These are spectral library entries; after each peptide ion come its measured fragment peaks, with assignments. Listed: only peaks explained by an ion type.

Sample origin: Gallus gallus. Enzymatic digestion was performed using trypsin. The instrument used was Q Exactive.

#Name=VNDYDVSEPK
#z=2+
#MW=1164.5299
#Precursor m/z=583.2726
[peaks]
[136.0759, 54] "imm. Y"
[147.1107, 25] "y1"
[214.1169, 21] "b2"
[244.1643, 100] "y2"
[251.1018, 7] "int(DY-CO)"
[279.0975, 5] "int(DY)"
[329.1457, 13] "b3"
[373.2076, 4] "y3"
[394.1239, 9] "int(DYD)"
[460.2393, 18] "y4"
[559.3095, 16] "y5"
[674.3349, 26] "y6"
[837.3972, 16] "y7"
[952.4269, 26] "y8"
[1049.4398, 8] "y9-NH3"
[1066.4625, 18] "y9"
Est. probability: 99%

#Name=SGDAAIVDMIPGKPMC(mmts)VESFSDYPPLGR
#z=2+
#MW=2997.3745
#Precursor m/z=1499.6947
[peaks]
[155.0816, 1] "int(PG)"
[175.1200, 3] "y1"
[186.1236, 3] "int(GK)"
[232.1405, 2] "y2"
[256.1643, 3] "int(AAI)"
[258.1072, 2] "int(DAA)"
[260.0875, 4] "b3"
[283.1768, 17] "int(PGK)"
[313.1136, 3] "b4-H2O"
[315.1310, 2] "int(GDAA)"
[328.1866, 2] "int(IVD)"
[331.1246, 6] "b4"
[346.1430, 2] "int(VDM)"
[374.1678, 3] "a5"
[384.1479, 12] "b5-H2O"
[402.1621, 36] "b5"
[442.2779, 3] "y4"
[459.2258, 4] "int(IVDM)"
[487.2513, 6] "a6"
[497.2365, 6] "b6-H2O"
[515.2496, 33] "b6"
[522.3065, 3] "y5-NH3"
[539.3271, 23] "y5"
[614.3149, 12] "b7"
[702.3937, 60] "y6"
[711.3324, 6] "b8-H2O"
[729.3428, 26] "b8"
[832.3889, 4] "a9"
[842.3629, 7] "b9-H2O"
[860.3813, 29] "b9"
[904.4455, 3] "y8"
[955.4469, 2] "b10-H2O"
[973.4659, 10] "b10"
[1013.4638, 30] "y18²⁺"
[1051.5092, 3] "y9"
[1069.9939, 5] "y19²⁺"
[1135.5223, 4] "y20²⁺"
[1138.5546, 9] "y10"
[1193.0356, 4] "y21²⁺"
[1267.5863, 5] "y11"
[1366.6490, 3] "y12"
[1743.7505, 57] "y15"
[2025.9192, 100] "y18"
Est. probability: 99%

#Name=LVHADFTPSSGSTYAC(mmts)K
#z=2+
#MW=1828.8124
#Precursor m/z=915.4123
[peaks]
[110.0717, 100] "imm. H"
[120.0812, 20] "imm. F"
[136.0758, 33] "imm. Y"
[147.1131, 18] "y1"
[181.1087, 11] "int(HA-CO)"
[209.1038, 38] "int(HA)"
[235.1077, 4] "int(YA)"
[249.1235, 4] "int(FT)"
[296.1100, 26] "y2"
[324.1289, 26] "int(HAD)"
[332.2098, 12] "b3-H2O"
[350.2191, 76] "b3"
[364.1506, 9] "int(DFT)"
[367.1480, 16] "y3"
[471.2001, 10] "int(HADF)"
[530.2115, 16] "y4"
[536.2894, 20] "b5"
[683.3502, 16] "b6"
[766.3813, 15] "b7-H2O"
[775.3065, 9] "y7"
[784.3969, 17] "b7"
[800.3334, 11] "y15-H2O²⁺"
[809.3371, 68] "y15²⁺"
[1046.4304, 94] "y10"
[1147.4775, 25] "y11"
[1409.5692, 35] "y13"
[1480.5950, 43] "y14"
Est. probability: 99%